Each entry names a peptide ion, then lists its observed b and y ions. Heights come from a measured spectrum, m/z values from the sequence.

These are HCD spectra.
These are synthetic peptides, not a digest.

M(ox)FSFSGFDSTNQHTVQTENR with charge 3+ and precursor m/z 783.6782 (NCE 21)
295.111;0.667 b2
382.143;0.267 b3
616.244;0.067 b5
707.837;0.200 y12++
765.351;0.333 y13++
838.885;0.133 y14++
867.396;0.600 y15++
910.912;0.800 y16++
984.446;0.667 y17++
1027.962;1.000 y18++
1101.496;0.067 y19++

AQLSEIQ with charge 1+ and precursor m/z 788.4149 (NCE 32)
147.076;0.370 y1
200.103;1.000 b2
260.160;0.420 y2
313.187;0.440 b3
400.219;0.100 b4
476.235;0.090 y4
529.262;0.280 b5
642.346;0.090 b6

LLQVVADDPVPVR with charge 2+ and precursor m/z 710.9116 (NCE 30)
227.175;0.100 b2
274.187;0.050 y2
355.234;0.430 b3
454.302;0.180 b4
470.309;0.040 y4
553.371;0.060 b5
567.361;1.000 y5
597.828;0.020 y11++
624.408;0.020 b6
682.388;0.100 y6
797.415;0.110 y7
868.452;0.310 y8
967.521;0.360 y9
1066.589;0.200 y10
1194.648;0.080 y11